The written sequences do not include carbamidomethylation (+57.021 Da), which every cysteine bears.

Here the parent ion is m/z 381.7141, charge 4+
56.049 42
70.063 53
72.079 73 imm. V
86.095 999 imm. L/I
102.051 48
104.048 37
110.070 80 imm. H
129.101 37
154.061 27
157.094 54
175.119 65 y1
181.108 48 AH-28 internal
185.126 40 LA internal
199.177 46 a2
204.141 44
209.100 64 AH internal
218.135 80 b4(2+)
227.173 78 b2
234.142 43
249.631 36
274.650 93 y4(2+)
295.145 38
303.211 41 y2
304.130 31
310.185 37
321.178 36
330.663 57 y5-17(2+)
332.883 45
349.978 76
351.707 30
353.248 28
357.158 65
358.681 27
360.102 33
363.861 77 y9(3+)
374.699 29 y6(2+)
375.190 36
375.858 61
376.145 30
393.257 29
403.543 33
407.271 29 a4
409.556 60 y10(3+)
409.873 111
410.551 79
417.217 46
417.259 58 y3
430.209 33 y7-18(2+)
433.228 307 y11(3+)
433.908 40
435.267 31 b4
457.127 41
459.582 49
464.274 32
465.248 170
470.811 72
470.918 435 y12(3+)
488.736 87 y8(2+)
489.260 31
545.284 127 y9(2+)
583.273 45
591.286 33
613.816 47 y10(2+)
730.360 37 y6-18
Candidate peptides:
* LLAHLVEAEMNKR [99%]
Monoisotopic mass: 1522.8290 Da | Precursor error: -1.1 ppm | Explained intensity: 63% | Bond coverage: 10 of 12 | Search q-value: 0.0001 | From protein: Pyrophosphate--fructose 6-phosphate 1-phosphotransferase subunit alpha (PFP-ALPHA, W9QWQ4)

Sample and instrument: The sample analysed here came from Morus alba. Experimental condition: material: suspension culture cells; extract: total protein, phenol extraction, tryptic digest. Protease: trypsin. Acquisition: CID on 6550 iFunnel Q-TOF LC/MS.